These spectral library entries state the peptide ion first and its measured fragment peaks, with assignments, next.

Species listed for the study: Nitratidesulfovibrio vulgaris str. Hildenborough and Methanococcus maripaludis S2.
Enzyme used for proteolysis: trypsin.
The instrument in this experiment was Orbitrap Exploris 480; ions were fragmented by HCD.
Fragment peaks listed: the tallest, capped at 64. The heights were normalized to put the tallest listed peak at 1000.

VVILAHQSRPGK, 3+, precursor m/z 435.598
993.557: 94 = y9
880.478: 275 = y8
809.435: 196 = y7
752.368: 45
733.366: 105
732.372: 224
702.416: 178
700.361: 115
672.380: 324 = y6
658.366: 93
631.381: 101
617.358: 38
604.341: 95
603.858: 90
603.348: 452
601.296: 285
583.277: 43
553.826: 1000 = y10(2+)
545.812: 38
545.318: 96 = y10-NH3(2+)
544.325: 154 = y5
516.292: 61
515.299: 91
504.272: 46
500.245: 135
498.276: 46
497.284: 479 = y9(2+)
489.777: 142
440.742: 458 = y8(2+)
433.230: 47
432.224: 45 = y8-NH3(2+)
427.698: 53
427.222: 50
426.735: 63
405.223: 423 = y7(2+)
400.734: 50
400.238: 257
341.174: 46
301.185: 65 = y3
284.168: 57
278.679: 49
267.109: 116
249.096: 47
239.112: 53
227.176: 118 = internal-IL
226.117: 47
213.160: 85 = internal-VI
209.104: 81 = internal-AH
207.080: 40
199.180: 121 = internal-IL-CO
199.145: 236 = b2
185.165: 117 = internal-VI-CO
175.119: 154
172.072: 210
171.149: 666 = a2
169.096: 51
147.113: 116 = y1
141.102: 92
136.075: 60
130.086: 47 = y1-NH3
129.102: 362 = y1-H2O
127.050: 52
110.071: 403 = Imm-H
104.053: 45
Assignment confidence: 0.99